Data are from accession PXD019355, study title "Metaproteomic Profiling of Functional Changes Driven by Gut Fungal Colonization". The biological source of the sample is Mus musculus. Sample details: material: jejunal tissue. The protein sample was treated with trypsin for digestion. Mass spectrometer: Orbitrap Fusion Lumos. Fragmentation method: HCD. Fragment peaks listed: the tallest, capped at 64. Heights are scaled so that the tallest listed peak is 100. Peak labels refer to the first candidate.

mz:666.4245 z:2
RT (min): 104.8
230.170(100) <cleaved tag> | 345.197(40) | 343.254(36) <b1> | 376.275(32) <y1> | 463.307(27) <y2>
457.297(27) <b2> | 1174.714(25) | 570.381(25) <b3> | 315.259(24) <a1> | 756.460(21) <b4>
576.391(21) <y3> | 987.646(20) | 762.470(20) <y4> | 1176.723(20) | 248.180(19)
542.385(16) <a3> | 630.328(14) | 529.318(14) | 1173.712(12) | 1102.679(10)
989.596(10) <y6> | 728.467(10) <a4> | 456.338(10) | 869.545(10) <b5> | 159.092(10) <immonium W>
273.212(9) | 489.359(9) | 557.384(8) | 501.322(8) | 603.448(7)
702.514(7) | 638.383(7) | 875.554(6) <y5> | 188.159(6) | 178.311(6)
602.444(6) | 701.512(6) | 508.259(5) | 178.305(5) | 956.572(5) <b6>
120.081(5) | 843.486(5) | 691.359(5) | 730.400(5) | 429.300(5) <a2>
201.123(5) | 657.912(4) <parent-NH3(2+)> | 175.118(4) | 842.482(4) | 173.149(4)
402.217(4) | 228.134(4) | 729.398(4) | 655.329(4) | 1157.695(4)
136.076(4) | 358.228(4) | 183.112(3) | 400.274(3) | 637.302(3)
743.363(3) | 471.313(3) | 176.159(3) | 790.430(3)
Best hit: (tmt)-LNLWISK(tmt), secure, 99%
Molecular formula: C58[13C]8H108N12[15N]2O14
Calculated monoisotopic mass: 1330.8379 Da
Error: -2.6 ppm
Share of listed intensity explained: 53%
Bonds covered: 6 of 6
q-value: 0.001
From protein: Ladinin-1 (Lad1, P57016)
Order taken from the database: none